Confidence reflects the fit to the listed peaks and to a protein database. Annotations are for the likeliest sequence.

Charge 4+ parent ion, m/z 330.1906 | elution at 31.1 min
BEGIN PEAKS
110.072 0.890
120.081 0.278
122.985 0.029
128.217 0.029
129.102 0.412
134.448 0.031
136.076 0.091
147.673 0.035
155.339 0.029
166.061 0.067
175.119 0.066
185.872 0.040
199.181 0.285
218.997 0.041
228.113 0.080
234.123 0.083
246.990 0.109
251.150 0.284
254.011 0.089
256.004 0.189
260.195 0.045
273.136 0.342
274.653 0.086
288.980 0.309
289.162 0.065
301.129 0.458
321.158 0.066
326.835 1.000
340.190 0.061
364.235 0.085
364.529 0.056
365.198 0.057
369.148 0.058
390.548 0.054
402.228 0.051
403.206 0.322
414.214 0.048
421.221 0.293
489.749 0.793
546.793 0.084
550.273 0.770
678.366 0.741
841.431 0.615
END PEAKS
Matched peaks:
* 175.119 = y1
* 289.162 = y2
* 403.206 = y3
* 550.273 = y4
* 678.366 = y5
* 841.431 = y6
* 421.221 = y6++
* 489.749 = y7++
* 326.835 = y7+++
* 364.529 = y8+++
* 402.228 = y9+++
* 199.181 = a2
* 251.150 = int. LH
* 273.136 = int. HY-CO
* 301.129 = int. HY
* 364.235 = int. LLH
* 414.214 = int. LHY
* 110.072 = imm(H)
* 120.081 = imm(F)
* 136.076 = imm(Y)
Putative peptide: ILLHYKFNNR
Confidence in the match: 0.99
Other possibilities: nothing close
Elemental formula: C62H96N18O14; Theoretical neutral mass: 1316.7353 Da; Bond coverage: 9 of 9; From protein: Telomeric repeat-binding factor 1 (TERF1, P54274); Position in protein: 406-415; Taxon: Homo sapiens; Precursor neutral mass: 1316.733 Da

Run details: The analysed material came from Homo sapiens. Protease for the digest: trypsin. The fragmentation method was HCD.